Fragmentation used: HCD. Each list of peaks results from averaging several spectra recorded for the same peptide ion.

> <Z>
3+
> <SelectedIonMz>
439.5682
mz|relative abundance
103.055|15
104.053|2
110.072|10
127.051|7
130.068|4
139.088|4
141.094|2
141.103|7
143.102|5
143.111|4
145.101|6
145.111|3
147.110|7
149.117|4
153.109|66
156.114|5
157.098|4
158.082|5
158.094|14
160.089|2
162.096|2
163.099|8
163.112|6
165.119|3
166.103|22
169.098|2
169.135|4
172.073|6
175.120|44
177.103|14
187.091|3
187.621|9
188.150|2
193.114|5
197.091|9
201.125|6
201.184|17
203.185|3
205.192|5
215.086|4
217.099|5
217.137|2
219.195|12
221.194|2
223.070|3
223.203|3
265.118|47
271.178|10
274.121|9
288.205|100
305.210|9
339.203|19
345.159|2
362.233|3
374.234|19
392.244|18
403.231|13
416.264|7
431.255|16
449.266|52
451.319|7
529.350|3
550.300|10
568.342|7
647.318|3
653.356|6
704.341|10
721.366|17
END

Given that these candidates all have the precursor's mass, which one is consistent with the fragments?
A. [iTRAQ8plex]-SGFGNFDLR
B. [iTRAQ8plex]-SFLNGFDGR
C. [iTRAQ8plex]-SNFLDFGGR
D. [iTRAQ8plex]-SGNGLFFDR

A
Matched b and y ions stand at 8 for A, 2 for B, 3 for C and 3 for D.

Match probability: 99%
What each peak is:
288.205  y2
449.266  b2
175.120  y1
392.244  b1
721.366  y6
431.255  b2-H2O
158.094  y1-NH3
403.231  y3
704.341  y6-NH3
271.178  y2-NH3
550.300  y4
305.210  tag ion
568.342  a3
653.356  b4
172.073  int. GN
193.114  y3-H2O²⁺
647.318  y5-NH3